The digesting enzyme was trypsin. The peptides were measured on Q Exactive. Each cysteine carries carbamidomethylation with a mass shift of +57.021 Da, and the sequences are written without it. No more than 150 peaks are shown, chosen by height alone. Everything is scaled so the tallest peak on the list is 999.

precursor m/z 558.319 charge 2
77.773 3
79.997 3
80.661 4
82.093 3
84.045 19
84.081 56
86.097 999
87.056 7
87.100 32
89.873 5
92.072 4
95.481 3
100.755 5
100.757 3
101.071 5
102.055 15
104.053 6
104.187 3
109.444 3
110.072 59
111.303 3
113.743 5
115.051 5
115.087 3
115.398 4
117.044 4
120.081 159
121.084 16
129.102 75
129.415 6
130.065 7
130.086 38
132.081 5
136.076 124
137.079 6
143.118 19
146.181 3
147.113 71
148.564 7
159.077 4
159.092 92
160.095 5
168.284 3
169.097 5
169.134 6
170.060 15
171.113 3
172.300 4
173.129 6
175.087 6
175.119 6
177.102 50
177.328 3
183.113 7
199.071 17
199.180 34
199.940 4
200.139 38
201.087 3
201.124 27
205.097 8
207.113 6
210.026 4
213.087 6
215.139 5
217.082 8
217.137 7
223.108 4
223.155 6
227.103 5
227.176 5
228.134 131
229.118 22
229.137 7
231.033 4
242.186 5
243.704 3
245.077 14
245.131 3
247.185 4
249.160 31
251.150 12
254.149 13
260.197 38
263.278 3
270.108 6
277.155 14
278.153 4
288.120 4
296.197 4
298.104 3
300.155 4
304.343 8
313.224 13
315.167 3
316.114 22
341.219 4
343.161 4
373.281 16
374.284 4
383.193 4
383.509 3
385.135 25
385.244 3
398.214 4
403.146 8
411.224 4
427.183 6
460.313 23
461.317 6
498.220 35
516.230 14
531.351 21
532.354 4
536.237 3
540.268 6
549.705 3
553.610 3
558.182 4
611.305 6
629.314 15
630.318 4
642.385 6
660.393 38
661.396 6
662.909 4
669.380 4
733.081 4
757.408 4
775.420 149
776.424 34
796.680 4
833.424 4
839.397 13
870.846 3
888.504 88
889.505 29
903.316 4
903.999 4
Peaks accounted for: 147.11 [y1+ +K]; 260.20 [y2+ +L]; 373.28 [y3+ +L]; 460.31 [y4+ +S]; 531.35 [y5+ +A]; 660.39 [y6+ +E]; 775.42 [y7+ +D]; 888.50 [y8+ +I]; 115.05 [b2+ +GG]; 228.13 [b3+ +I]; 341.22 [b4+ +I]; 129.10 [y1-H2O+]; 130.09 [y1-NH3+]; 242.19 [y2-H2O+]; 642.39 [y6-H2O+]; 757.41 [y7-H2O+]; 87.06 [a2+]; 200.14 [a3+]; 313.22 [a4+]; 143.12 [int(GI-CO)]; 159.08 [int(AS)]; 171.11 [int(GI)]; 173.13 [int(SL-CO)]; 183.11 [int(SL-H2O)]; 199.18 [int(II-CO)]; 201.09 [int(EA)]; 201.12 [int(SL)]; 217.08 [int(DE-CO)]; 227.18 [int(II)]; 229.12 [int(ID)]; 245.08 [int(DE)]; 270.11 [int(EAS-H2O)]; 288.12 [int(EAS)]; 298.10 [int(DEA-H2O)]; 316.11 [int(DEA)]; 385.24 [int(ASLL)]; 403.15 [int(DEAS)]; 84.05 [imm E-H2O]; 84.08 [imm K-NH3]; 86.10 [imm L/I]; 102.06 [imm E]; 87.10 [imm L/I isotope]; 229.14 [b3+ isotope]; 374.28 [y3+ isotope]; 461.32 [y4+ isotope]; 532.35 [y5+ isotope]; 661.40 [y6+ isotope]; 776.42 [y7+ isotope]; 889.51 [y8+ isotope]
ID: GGIIDEASLLK (confidence 99%)
PTMs: none
Elemental formula: C49H86N12O17
Share of listed intensity explained: 68%
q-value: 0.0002
Residues the ladder does not order: none